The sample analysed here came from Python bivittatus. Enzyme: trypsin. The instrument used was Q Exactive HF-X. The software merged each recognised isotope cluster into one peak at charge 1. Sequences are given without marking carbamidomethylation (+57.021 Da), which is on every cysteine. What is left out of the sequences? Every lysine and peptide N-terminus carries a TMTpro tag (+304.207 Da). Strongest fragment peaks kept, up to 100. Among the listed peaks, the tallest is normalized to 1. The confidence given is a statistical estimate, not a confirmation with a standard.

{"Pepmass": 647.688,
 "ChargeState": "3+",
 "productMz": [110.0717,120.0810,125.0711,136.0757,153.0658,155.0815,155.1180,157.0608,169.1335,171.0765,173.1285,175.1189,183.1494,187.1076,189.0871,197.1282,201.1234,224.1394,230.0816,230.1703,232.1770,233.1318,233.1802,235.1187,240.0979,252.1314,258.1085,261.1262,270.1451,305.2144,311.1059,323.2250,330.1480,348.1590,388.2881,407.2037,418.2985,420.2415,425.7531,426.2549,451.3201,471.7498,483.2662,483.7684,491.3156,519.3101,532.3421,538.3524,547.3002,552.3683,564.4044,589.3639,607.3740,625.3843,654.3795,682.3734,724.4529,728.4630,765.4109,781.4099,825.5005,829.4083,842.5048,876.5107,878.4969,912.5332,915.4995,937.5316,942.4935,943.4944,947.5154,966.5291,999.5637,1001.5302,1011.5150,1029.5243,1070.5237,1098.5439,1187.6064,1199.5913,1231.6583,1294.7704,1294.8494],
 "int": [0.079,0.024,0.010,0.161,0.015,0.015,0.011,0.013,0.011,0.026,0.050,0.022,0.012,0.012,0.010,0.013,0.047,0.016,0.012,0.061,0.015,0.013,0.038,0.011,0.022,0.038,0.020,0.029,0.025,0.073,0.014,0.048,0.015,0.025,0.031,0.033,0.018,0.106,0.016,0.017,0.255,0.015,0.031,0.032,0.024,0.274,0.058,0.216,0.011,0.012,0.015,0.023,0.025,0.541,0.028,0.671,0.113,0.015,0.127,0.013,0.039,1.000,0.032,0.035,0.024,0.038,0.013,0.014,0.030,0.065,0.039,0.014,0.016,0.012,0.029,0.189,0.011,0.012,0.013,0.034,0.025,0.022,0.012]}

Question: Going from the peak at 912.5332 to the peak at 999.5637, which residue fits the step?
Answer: It works out to 87.0305, which fits serine (S) (residue mass 87.0320).

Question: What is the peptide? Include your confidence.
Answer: DVYM[+15.9949]LSSTVSSK
Match probability: 99%

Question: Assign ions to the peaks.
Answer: 136.0757 [immonium Y], 171.0765 [internal ST-H2O], 173.1285 [internal LS-CO], 187.1076 [internal VS], 189.0871 [internal ST], 201.1234 [internal LS], 233.1318 [internal M[+15.9949]L-CO], 261.1262 [internal M[+15.9949]L], 305.2144 [whole tag], 311.1059 [internal YM[+15.9949]], 330.1480 [internal M[+15.9949]LS-H2O], 348.1590 [internal M[+15.9949]LS], 420.2415 [b(1)], 451.3201 [y(1)], 491.3156 [a(2)], 519.3101 [b(2)], 538.3524 [y(2)], 607.3740 [y(3)-H2O], 625.3843 [y(3)], 654.3795 [a(3)], 682.3734 [b(3)], 724.4529 [y(4)], 765.4109 [b(4)-CH4SO], 825.5005 [y(5)], 829.4083 [b(4)], 878.4969 [b(5)-CH4SO], 912.5332 [y(6)], 942.4935 [b(5)], 999.5637 [y(7)], 1001.5302 [a(6)], 1011.5150 [b(6)-H2O], 1029.5243 [b(6)], 1098.5439 [b(7)-H2O], 1199.5913 [b(8)-H2O]

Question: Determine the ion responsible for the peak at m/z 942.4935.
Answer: Ion: b(5). m/z: 942.4935. Corresponds to the first 5 residues (DVYML), charge 1+.

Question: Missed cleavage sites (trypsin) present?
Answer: None present.

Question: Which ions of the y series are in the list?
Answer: y1, y2, y3, y4, y5, y6 and y7.

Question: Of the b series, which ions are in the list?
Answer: b1, b2, b3, b4, b5 and b6.